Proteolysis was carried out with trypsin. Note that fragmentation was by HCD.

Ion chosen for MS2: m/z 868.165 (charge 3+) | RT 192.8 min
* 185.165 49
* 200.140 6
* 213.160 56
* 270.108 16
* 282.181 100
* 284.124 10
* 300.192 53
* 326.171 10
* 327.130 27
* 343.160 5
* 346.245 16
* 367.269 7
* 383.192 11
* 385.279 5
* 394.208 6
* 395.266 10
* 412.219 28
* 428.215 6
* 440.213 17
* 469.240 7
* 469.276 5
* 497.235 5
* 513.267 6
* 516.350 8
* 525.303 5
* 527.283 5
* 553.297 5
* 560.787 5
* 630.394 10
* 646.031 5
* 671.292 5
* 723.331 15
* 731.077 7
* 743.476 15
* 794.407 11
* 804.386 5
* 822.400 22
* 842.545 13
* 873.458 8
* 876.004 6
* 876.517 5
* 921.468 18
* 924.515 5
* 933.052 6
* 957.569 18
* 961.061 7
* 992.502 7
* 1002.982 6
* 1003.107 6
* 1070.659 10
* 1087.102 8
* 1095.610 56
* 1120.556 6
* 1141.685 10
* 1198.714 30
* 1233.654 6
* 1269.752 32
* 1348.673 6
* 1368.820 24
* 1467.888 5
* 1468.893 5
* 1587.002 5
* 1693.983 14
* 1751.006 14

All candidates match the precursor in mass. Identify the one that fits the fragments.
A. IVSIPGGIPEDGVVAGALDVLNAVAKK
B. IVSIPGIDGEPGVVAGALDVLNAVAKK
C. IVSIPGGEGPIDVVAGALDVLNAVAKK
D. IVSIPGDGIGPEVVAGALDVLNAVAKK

Candidate D: IVSIPGDGIGPEVVAGALDVLNAVAKK. The b and y ions that match come to 15 for A, 17 for B, 15 for C and 19 for D.

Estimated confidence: very strong, 99%
Peaks accounted for:
y3: 346.25
y5: 516.35
y6: 630.39
y7: 743.48
y8: 842.55
y9: 957.57
y10: 1070.66
y11: 1141.69
y12: 1198.71
y13: 1269.75
y14: 1368.82
y15: 1467.89
y17: 1693.98
y18: 1751.01
y18++: 876.00
y20++: 961.06
y23++: 1095.61
b2: 213.16
b3: 300.19
y23-NH3++: 1087.10
b3-H2O: 282.18
b4-H2O: 395.27
a2: 185.17
internal AK: 200.14
internal PGD: 270.11
internal GPE: 284.12
internal PEV: 326.17
internal PGDG: 327.13
internal GDGI: 343.16
internal IPGD: 383.19
internal PGDGI: 440.21
internal PGDGIG: 497.24
internal PEVVAG: 553.30
y15 M+1: 1468.89